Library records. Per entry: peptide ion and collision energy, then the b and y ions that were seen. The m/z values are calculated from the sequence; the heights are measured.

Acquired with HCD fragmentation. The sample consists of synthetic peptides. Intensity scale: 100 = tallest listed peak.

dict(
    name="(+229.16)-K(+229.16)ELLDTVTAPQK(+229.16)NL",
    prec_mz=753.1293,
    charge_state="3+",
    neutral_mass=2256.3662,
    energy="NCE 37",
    mz_values=[294.218, 358.739, 414.761, 415.281, 471.823, 529.337, 579.860, 587.428, 603.403, 629.395, 679.918, 715.437, 716.471, 731.461, 828.514, 899.551, 942.639, 1000.599, 1057.666, 1099.667, 1158.714, 1200.715, 1257.782, 1358.830, 1429.867],
    intensity_values=[2, 21, 15, 19, 11, 100, 50, 5, 15, 20, 13, 11, 6, 7, 54, 12, 2, 12, 10, 3, 5, 2, 2, 1, 2],
    ion=["b1^2", "b2^2", "y5^2", "b3^2", "b4^2", "b5^2", "b6^2", "b1", "y3", "b7^2", "b8^2", "b9^2", "b2", "y4", "y5", "y6", "b4", "y7", "b5", "y8", "b6", "y9", "b7", "b8", "b9"]
)

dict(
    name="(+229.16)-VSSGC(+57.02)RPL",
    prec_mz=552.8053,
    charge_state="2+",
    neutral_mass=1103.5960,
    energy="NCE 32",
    mz_values=[229.155, 329.239, 416.271, 438.732, 487.258, 503.303, 545.286, 560.324, 602.308, 689.340, 720.355, 776.372, 876.456],
    intensity_values=[32, 16, 5, 100, 5, 5, 1, 8, 3, 5, 8, 27, 5],
    ion=["y2", "b1", "b2", "b6^2", "b7^2", "b3", "y4", "b4", "y5", "y6", "b5", "y7", "b6"]
)

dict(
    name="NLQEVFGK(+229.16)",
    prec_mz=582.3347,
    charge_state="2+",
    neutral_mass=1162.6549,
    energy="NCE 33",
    mz_values=[228.134, 340.221, 356.193, 376.276, 433.297, 485.235, 580.366, 679.434, 808.477, 936.535],
    intensity_values=[13, 1, 19, 15, 54, 19, 100, 33, 31, 12],
    ion=["b2", "y4^2", "b3", "y1", "y2", "b4", "y3", "y4", "y5", "y6"]
)

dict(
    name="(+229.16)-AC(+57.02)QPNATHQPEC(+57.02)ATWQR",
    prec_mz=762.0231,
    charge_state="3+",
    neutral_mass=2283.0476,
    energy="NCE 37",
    mz_values=[175.119, 301.207, 303.178, 461.238, 489.257, 555.272, 589.297, 590.305, 619.301, 656.796, 661.342, 732.349, 800.392, 821.372, 848.386, 871.429, 950.415, 972.477, 1047.468, 1109.536, 1175.526, 1237.594, 1312.585],
    intensity_values=[11, 5, 3, 11, 4, 11, 49, 15, 18, 2, 5, 2, 15, 13, 2, 27, 5, 33, 100, 3, 14, 3, 3],
    ion=["y1", "b1", "y2", "b2", "y3", "b8^2", "b3", "y4", "b9^2", "y10^2", "y5", "b11^2", "b5", "y6", "y14^2", "b6", "y7", "b7", "y8", "b8", "y9", "b9", "y10"]
)

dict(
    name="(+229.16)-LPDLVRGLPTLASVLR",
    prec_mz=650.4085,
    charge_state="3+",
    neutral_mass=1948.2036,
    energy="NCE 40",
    mz_values=[175.119, 288.203, 343.254, 428.766, 462.297, 474.303, 490.808, 545.341, 547.350, 555.334, 591.870, 641.404, 646.400, 658.425, 668.418, 697.946, 702.942, 738.461, 759.472, 767.486, 781.977, 803.986, 831.511, 856.525, 888.053, 969.609, 1026.631, 1291.794],
    intensity_values=[94, 8, 89, 7, 14, 11, 10, 15, 11, 86, 6, 12, 30, 9, 48, 93, 29, 28, 16, 19, 47, 66, 14, 100, 11, 11, 47, 6],
    ion=["y1", "y2", "b1", "y8^2", "b6^2", "y4", "b7^2", "y5", "b8^2", "b3", "y11^2", "y12^2", "b10^2", "y6", "b4", "y13^2", "b11^2", "b12^2", "y7", "b5", "b13^2", "y15^2", "b14^2", "y8", "b15^2", "y9", "y10", "b10"]
)

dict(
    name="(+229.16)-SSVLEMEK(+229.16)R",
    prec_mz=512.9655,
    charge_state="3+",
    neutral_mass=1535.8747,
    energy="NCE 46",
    mz_values=[175.119, 266.692, 317.202, 331.213, 396.734, 404.234, 461.255, 503.303, 517.797, 532.377, 567.331, 610.847, 616.387, 661.419, 681.889, 745.429, 792.460, 876.470, 921.503, 1005.512, 1034.587],
    intensity_values=[70, 40, 25, 2, 16, 88, 2, 100, 5, 10, 3, 4, 46, 2, 6, 44, 6, 10, 6, 6, 9],
    ion=["y1", "y2^2", "b1", "y3^2", "y4^2", "b2", "y5^2", "b3", "y6^2", "y2", "y7^2", "y8^2", "b4", "y3", "b8^2", "b5", "y4", "b6", "y5", "b7", "y6"]
)

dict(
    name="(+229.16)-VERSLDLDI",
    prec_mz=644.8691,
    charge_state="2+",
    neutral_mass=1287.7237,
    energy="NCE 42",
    mz_values=[132.102, 247.129, 329.239, 351.211, 360.213, 407.753, 458.281, 465.266, 521.808, 579.322, 588.324, 614.382, 831.457, 929.525, 960.500],
    intensity_values=[9, 9, 10, 9, 2, 5, 10, 100, 6, 28, 54, 1, 3, 7, 2],
    ion=["y1", "y2", "b1", "b4^2", "y3", "b5^2", "b2", "b6^2", "b7^2", "b8^2", "y5", "b3", "y7", "b6", "y8"]
)

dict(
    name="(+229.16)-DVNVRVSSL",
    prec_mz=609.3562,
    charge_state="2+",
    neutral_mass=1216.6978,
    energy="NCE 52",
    mz_values=[132.102, 219.134, 306.166, 345.197, 407.243, 444.266, 558.308, 561.336, 657.377, 660.404, 774.447, 873.515],
    intensity_values=[12, 13, 1, 85, 9, 55, 100, 3, 18, 2, 2, 7],
    ion=["y1", "y2", "y3", "b1", "b5^2", "b2", "b3", "y5", "b4", "y6", "y7", "y8"]
)

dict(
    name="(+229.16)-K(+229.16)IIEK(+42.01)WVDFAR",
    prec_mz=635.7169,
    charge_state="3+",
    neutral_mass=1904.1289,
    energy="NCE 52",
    mz_values=[175.119, 246.156, 294.218, 350.760, 393.224, 407.302, 471.823, 508.251, 556.876, 587.428, 607.320, 700.512, 793.399, 813.596, 942.639, 963.505, 1092.547, 1112.744],
    intensity_values=[100, 16, 50, 32, 87, 20, 28, 9, 12, 31, 6, 10, 4, 5, 6, 3, 2, 2],
    ion=["y1", "y2", "b1^2", "b2^2", "y3", "b3^2", "b4^2", "y4", "b5^2", "b1", "y5", "b2", "y6", "b3", "b4", "y7", "y8", "b5"]
)

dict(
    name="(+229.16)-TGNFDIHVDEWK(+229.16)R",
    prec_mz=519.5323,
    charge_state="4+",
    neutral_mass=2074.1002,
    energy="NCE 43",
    mz_values=[175.119, 331.218, 359.732, 388.239, 400.223, 424.253, 481.766, 502.282, 531.301, 582.304, 599.830, 649.351, 656.372, 713.886, 718.456, 764.378, 847.499, 877.462, 962.526, 1061.594],
    intensity_values=[36, 18, 15, 26, 33, 54, 28, 84, 73, 3, 41, 17, 9, 4, 2, 100, 5, 12, 6, 5],
    ion=["y1", "b1", "y3^2", "b2", "y7^3", "y4^2", "y5^2", "b3", "y6^2", "y12^3", "y7^2", "b4", "y8^2", "y9^2", "y3", "b5", "y4", "b6", "y5", "y6"]
)